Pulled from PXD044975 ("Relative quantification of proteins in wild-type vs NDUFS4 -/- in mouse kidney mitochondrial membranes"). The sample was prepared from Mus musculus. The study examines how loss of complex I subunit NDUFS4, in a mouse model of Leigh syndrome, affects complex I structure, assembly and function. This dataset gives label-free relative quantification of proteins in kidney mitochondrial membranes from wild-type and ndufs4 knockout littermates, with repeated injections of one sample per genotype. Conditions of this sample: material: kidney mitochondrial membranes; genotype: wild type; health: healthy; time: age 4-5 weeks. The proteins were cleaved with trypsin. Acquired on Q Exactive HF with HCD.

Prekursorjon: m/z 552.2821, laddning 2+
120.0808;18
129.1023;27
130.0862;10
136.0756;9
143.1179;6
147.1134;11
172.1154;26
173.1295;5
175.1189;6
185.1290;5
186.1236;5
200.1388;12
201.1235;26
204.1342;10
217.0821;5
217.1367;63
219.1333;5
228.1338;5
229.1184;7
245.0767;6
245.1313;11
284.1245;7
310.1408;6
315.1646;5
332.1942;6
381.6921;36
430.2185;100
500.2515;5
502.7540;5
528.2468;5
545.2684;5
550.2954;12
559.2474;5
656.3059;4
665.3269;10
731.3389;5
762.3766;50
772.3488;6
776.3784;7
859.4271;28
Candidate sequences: {"MLPPDAFQGK": "near certain, 99%"}
PTMs: none; Theoretical neutral mass: 1102.5481 Da; Explained intensity: 74%; Bond coverage: 7 of 9; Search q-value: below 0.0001; Species: Mus musculus
Labelled peaks:
120.0808;18 imm(F)
129.1023;27 y1-H2O
130.0862;10 y1-NH3
136.0756;9 unknown
143.1179;6 unknown
147.1134;11 y1
172.1154;26 unknown
173.1295;5 unknown
175.1189;6 unknown
185.1290;5 unknown
186.1236;5 y2-H2O
200.1388;12 unknown
201.1235;26 unknown
204.1342;10 y2
217.0821;5 unknown
217.1367;63 a2
219.1333;5 unknown
228.1338;5 unknown
229.1184;7 unknown
245.0767;6 unknown
245.1313;11 b2
284.1245;7 internal PDA
310.1408;6 internal PPD
315.1646;5 y3-NH3
332.1942;6 y3
381.6921;36 y7^2
430.2185;100 y8^2
500.2515;5 unknown
502.7540;5 unknown
528.2468;5 internal PPDAF
545.2684;5 unknown
550.2954;12 y5
559.2474;5 internal PDAFQ
656.3059;4 internal PPDAFQ
665.3269;10 y6
731.3389;5 unknown
762.3766;50 y7
772.3488;6 unknown
776.3784;7 unknown
859.4271;28 y8